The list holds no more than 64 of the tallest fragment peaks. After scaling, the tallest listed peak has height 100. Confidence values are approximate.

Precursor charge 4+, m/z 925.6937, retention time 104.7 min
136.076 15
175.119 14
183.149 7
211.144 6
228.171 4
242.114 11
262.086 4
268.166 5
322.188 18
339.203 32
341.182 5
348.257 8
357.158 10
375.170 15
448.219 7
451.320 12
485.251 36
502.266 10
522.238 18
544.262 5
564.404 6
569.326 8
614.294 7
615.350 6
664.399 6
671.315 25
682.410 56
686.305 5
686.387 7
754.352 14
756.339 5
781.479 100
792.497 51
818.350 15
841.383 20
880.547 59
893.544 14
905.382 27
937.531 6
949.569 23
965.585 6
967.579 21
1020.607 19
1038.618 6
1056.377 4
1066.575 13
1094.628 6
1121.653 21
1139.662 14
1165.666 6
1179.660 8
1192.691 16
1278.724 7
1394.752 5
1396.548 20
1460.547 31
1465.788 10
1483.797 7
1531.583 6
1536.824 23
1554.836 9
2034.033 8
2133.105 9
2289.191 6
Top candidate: (+304.21)-YTIVVSATASDAAPLQYLAPYSGC(+47.98)SM(+15.99)GEYFR (prob. 90%)
Mods: a TMTpro tag on the N-terminus, trioxidation on C24 and oxidation on M26
Theoretical neutral mass: 3698.7445 Da
Precursor error: +0.3 ppm
Backbone bonds with an ion: 19 of 30
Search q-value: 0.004
Order not fixed by the main ion series: Y1-T2, A9-A12, P14-L18, P20-G23
Fragment assignments:
136.076 15 Imm-Y
175.119 14 y1
183.149 7 int PL-CO
211.144 6 int PL
228.171 4 ?
242.114 11 ?
262.086 4 ?
268.166 5 ?
322.188 18 y2
339.203 32 int PLQ
341.182 5 ?
348.257 8 ?
357.158 10 ?
375.170 15 ?
448.219 7 ?
451.320 12 ?
485.251 36 y3
502.266 10 int PLQY
522.238 18 ?
544.262 5 ?
564.404 6 ?
569.326 8 b2
614.294 7 y4
615.350 6 int PLQYL
664.399 6 b3-H2O
671.315 25 y5
682.410 56 b3
686.305 5 ?
686.387 7 int PLQYLA
754.352 14 y6-CH4SO
756.339 5 ?
781.479 100 b4
792.497 51 ?
818.350 15 y6
841.383 20 y7-CH4SO
880.547 59 b5
893.544 14 ?
905.382 27 y7
937.531 6 ?
949.569 23 b6-H2O
965.585 6 ?
967.579 21 b6
1020.607 19 b7-H2O
1038.618 6 b7
1056.377 4 y8
1066.575 13 ?
1094.628 6 ?
1121.653 21 b8-H2O
1139.662 14 b8
1165.666 6 ?
1179.660 8 ?
1192.691 16 b9-H2O
1278.724 7 ?
1394.752 5 b11-H2O
1396.548 20 y12-CH4SO
1460.547 31 y12
1465.788 10 b12-H2O
1483.797 7 b12
1531.583 6 y13
1536.824 23 b13-H2O
1554.836 9 b13
2034.033 8 ?
2133.105 9 ?
2289.191 6 ?

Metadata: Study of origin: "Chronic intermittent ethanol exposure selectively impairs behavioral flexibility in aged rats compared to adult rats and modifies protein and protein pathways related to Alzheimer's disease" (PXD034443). Taxon: Rattus norvegicus. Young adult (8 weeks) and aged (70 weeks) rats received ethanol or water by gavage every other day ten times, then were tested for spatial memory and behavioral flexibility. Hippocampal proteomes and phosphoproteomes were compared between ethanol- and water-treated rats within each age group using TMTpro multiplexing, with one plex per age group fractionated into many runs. The digestion used trypsin. MS used: Q Exactive HF.